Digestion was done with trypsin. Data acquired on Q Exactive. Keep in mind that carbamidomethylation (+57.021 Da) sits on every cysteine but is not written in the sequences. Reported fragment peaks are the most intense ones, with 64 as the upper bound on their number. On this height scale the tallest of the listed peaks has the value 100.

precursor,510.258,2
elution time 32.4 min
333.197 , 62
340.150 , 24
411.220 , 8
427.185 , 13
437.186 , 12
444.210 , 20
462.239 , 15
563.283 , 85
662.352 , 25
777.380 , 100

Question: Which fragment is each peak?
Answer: 777.380 y6 | 563.283 y4 | 333.197 y2 | 662.352 y5 | 340.150 b3-H2O | 462.239 y3

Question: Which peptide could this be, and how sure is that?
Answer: {"EIDVTEWK": "99%"}

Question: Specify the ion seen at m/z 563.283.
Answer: Assignment for m/z 563.283: y4, i.e. the last 4 residues (TEWK), charge 1+.

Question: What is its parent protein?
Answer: Leucine aminopeptidase 2, chloroplastic (LAP2, Q944P7), residues 85 to 92 (other genes whose proteins hold it: 6).

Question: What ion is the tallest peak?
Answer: m/z 777.380 is due to y6, that is, the last 6 residues (DVTEWK), charge 1+.

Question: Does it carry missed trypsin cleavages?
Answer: Missed cleavages: none.